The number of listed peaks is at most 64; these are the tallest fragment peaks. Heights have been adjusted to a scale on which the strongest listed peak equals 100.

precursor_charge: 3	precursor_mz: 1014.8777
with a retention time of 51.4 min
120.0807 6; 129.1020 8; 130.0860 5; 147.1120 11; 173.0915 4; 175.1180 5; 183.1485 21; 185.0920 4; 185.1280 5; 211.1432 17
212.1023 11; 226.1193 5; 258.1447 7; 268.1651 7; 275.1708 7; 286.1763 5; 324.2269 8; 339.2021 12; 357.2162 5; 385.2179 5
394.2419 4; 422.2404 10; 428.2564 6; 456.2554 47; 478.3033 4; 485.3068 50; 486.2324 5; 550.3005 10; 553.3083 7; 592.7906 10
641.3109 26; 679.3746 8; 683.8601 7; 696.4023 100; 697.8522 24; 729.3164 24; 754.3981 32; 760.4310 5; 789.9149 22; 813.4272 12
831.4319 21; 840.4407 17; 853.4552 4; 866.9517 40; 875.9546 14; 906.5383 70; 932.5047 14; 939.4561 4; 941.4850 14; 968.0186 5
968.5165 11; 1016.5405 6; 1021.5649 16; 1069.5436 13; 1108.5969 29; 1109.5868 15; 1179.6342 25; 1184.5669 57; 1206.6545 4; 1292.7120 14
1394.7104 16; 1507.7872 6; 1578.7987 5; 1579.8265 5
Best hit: REVAPPYQGADPILATALASDPIPNPLQK
Assignment confidence: secure, 99%
PTMs: none
Chemical formula: C137H220N36O42
Calculated mass: 3041.6186 Da
Explained intensity: 88%
Backbone bonds with an ion: 21 of 28
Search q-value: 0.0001
From protein: Tumor necrosis factor receptor superfamily member 1A (TNFRSF1A, P19438)
Species: Homo sapiens
Measured neutral mass: 3041.611 Da
Order taken from the database: R1-V3, P6-Y7, G9-A10, P22-I23, P24-N25, P26-L27
Annotation: y1-H2O at 129.10, y1-NH3 at 130.09, y1 at 147.11, int(AT) at 173.09, int(PI-CO) at 183.15, int(LA) at 185.13, int(PI) at 211.14, int(PN) at 212.10, y2-NH3 at 258.14, int(VAP) at 268.17, y2 at 275.17, int(LAT) at 286.18, int(PIL) at 324.23, int(PLQ) at 339.20, b3 at 385.22, int(PIPN) at 422.24, b4 at 456.26, y4 at 485.31, int(PPYQ) at 486.23, int(PNPLQ) at 550.30, b5 at 553.31, b11++ at 592.79, b12++ at 641.31, y6-NH3 at 679.37, y6 at 696.40, b13++ at 697.85, b14++ at 754.40, b15++ at 789.91, b7 at 813.43, b16-H2O++ at 831.43, b16++ at 840.44, b17-H2O++ at 866.95, b17++ at 875.95, y8 at 906.54, b18++ at 932.50, b8 at 941.49, b19++ at 968.02, b19++ M+1 at 968.52, y9 at 1021.56, b10 at 1069.54, y10 at 1108.60, y11 at 1179.63, b11 at 1184.57, y12 at 1292.71, b13 at 1394.71, b14 at 1507.79

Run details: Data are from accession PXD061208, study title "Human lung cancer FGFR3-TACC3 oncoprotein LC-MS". The specimen is from Homo sapiens. For digestion, trypsin was used. Spectra were acquired by HCD fragmentation; the instrument was Orbitrap Exploris 480.